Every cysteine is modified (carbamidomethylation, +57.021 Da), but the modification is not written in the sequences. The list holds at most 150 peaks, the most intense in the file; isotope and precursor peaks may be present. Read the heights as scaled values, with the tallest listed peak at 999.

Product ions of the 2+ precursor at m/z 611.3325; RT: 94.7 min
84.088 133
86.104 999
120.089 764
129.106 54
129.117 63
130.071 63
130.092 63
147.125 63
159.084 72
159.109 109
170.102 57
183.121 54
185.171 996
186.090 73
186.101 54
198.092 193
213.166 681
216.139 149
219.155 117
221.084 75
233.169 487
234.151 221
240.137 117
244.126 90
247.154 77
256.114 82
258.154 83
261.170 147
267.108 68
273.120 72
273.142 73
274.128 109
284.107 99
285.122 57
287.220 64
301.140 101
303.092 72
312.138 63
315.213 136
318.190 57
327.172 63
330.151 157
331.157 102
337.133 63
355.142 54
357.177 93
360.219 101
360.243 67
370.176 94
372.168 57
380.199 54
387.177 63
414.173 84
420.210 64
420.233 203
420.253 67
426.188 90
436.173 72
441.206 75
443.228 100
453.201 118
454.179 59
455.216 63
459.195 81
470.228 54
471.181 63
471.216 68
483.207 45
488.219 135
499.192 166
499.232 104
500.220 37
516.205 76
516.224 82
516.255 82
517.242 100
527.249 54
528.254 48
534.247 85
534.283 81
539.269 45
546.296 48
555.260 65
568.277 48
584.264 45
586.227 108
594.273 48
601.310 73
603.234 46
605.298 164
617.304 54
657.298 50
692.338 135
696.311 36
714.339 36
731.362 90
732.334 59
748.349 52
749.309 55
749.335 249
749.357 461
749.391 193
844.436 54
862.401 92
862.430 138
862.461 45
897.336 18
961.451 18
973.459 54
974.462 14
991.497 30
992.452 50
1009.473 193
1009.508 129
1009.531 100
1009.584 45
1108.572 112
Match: IVFLGSANWSK [firm]
Calculated monoisotopic mass: 1220.6554 Da
Mass error: -4.0 ppm
Backbone bonds with an ion: 9 of 10
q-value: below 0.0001
Peak annotations:
ion	m/z
a2	185.171
b2	213.166
y2-H2O	216.139
y2	234.151
SAN internal	273.120
b3	360.219
ANW internal	372.168
y3	420.233
SANW internal	459.195
y4-H2O	516.255
y4-NH3	517.242
y4	534.283
y10-NH3++	546.296
y5	605.298
y6	692.338
y7-H2O	731.362
y7-NH3	732.334
y7	749.357
y8-H2O	844.436
y8	862.430
y9-H2O	991.497
y9-NH3	992.452
y9	1009.508
y10	1108.572

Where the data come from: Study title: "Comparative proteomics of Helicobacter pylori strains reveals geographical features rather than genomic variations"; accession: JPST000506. The sample was digested using trypsin.